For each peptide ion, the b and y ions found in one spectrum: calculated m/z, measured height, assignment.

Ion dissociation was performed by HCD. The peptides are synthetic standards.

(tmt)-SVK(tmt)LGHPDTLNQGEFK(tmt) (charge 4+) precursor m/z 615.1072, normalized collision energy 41
```
[262.176 2] (y(2)²⁺)
[317.202 4] (b(1))
[360.903 6] (b(6)³⁺)
[376.276 44] (y(1))
[387.268 8] (b(3)²⁺)
[416.271 3] (b(2))
[431.596 54] (b(8)³⁺)
[443.810 9] (b(4)²⁺)
[465.278 10] (b(9)³⁺)
[472.321 50] (b(5)²⁺)
[502.973 2] (b(10)³⁺)
[523.344 45] (y(2))
[540.850 100] (b(6)²⁺)
[540.987 4] (b(11)³⁺)
[589.377 2] (b(7)²⁺)
[646.890 21] (b(8)²⁺)
[652.387 11] (y(3))
[697.414 4] (b(9)²⁺)
[709.408 25] (y(4))
[753.956 2] (b(10)²⁺)
[773.529 2] (b(3))
[810.977 3] (b(11)²⁺)
[837.467 4] (y(5))
[886.613 2] (b(4))
[943.634 3] (b(5))
[951.510 3] (y(6))
[1080.693 2] (b(6))
```

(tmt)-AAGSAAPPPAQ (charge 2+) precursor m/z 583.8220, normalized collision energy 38
```
[147.076 17] (y(1))
[218.114 5] (y(2))
[301.207 7] (b(1))
[315.166 22] (y(3))
[372.244 7] (b(2))
[412.219 65] (y(4))
[429.266 5] (b(3))
[509.272 42] (y(5))
[516.298 32] (b(4))
[587.335 83] (b(5))
[658.372 100] (b(6))
[755.425 4] (b(7))
```

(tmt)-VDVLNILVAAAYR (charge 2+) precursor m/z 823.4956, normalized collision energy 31
```
[175.119 30] (y(1))
[329.239 44] (b(1))
[338.182 4] (y(2))
[409.219 6] (y(3))
[444.266 100] (b(2))
[480.257 7] (y(4))
[543.334 36] (b(3))
[551.294 14] (y(5))
[650.362 11] (y(6))
[656.418 27] (b(4))
[763.446 22] (y(7))
[770.461 33] (b(5))
[876.530 14] (y(8))
[883.545 37] (b(6))
[990.573 33] (y(9))
[996.629 25] (b(7))
[1095.698 21] (b(8))
[1103.657 35] (y(10))
[1166.735 13] (b(9))
[1202.726 56] (y(11))
[1237.772 9] (b(10))
[1308.809 9] (b(11))
[1317.753 52] (y(12))
[1471.872 6] (b(12))
```

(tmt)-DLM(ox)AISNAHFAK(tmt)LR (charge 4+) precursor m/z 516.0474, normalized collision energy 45
```
[175.119 38] (y(1))
[288.203 3] (y(2))
[334.213 5] (y(6)³⁺)
[345.197 73] (b(1))
[358.753 7] (y(4)²⁺)
[432.287 15] (y(5)²⁺)
[458.281 100] (b(2))
[500.816 18] (y(6)²⁺)
[536.335 11] (y(7)²⁺)
[593.356 9] (y(8)²⁺)
[605.317 45] (b(3))
[636.872 27] (y(9)²⁺)
[645.461 2] (y(3))
[676.354 20] (b(4))
[693.414 3] (y(10)²⁺)
[716.498 7] (y(4))
[863.566 8] (y(5))
[876.470 2] (b(6))
```

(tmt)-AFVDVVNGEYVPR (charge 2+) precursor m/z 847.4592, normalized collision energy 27
```
[175.119 8] (y(1))
[272.172 37] (y(2))
[301.207 60] (b(1))
[371.240 8] (y(3))
[448.276 43] (b(2))
[534.303 40] (y(4))
[547.344 34] (b(3))
[662.371 100] (b(4))
[720.367 11] (y(6))
[761.440 31] (b(5))
[834.410 17] (y(7))
[860.508 23] (b(6))
[933.479 20] (y(8))
[974.551 9] (b(7))
[1031.572 4] (b(8))
[1032.547 69] (y(9))
[1147.574 31] (y(10))
[1160.615 28] (b(9))
[1246.643 21] (y(11))
[1323.678 13] (b(10))
[1393.711 25] (y(12))
[1422.747 15] (b(11))
[1519.799 2] (b(12))
```

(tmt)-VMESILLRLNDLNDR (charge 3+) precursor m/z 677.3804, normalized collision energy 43
```
[175.119 100] (y(1))
[290.146 7] (y(2))
[329.239 30] (b(1))
[404.189 6] (y(3))
[460.279 18] (b(2))
[517.273 53] (y(4))
[586.357 4] (b(8)²⁺)
[589.322 34] (b(3))
[621.352 1] (y(10)²⁺)
[632.300 6] (y(5))
[676.354 55] (b(4))
[699.921 3] (b(10)²⁺)
[746.343 10] (y(6))
[757.434 19] (b(11)²⁺)
[789.438 24] (b(5))
[851.451 2] (y(14)²⁺)
[859.427 13] (y(7))
[870.998 1] (b(13)²⁺)
[902.522 12] (b(6))
[928.511 3] (b(14)²⁺)
[1015.606 2] (b(7))
[1701.895 1] (y(14))
```

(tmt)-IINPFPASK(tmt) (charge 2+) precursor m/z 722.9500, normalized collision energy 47
```
[316.202 2] (y(4)²⁺)
[343.254 100] (b(1))
[376.276 18] (y(1))
[456.338 26] (b(2))
[463.308 20] (y(2))
[534.345 8] (y(3))
[570.381 27] (b(3))
[631.398 40] (y(4))
[667.434 3] (b(4))
[778.466 4] (y(5))
[814.502 2] (b(5))
[875.519 5] (y(6))
```

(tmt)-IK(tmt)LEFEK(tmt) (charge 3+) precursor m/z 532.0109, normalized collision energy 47
```
[343.254 77] (b(1))
[350.760 48] (b(2)²⁺)
[376.276 100] (y(1))
[407.302 25] (b(3)²⁺)
[471.823 57] (b(4)²⁺)
[505.318 45] (y(2))
[609.879 7] (b(6)²⁺)
[626.389 19] (y(6)²⁺)
[652.387 65] (y(3))
[700.512 14] (b(2))
[781.429 35] (y(4))
[813.596 6] (b(3))
[894.513 24] (y(5))
[942.639 8] (b(4))
```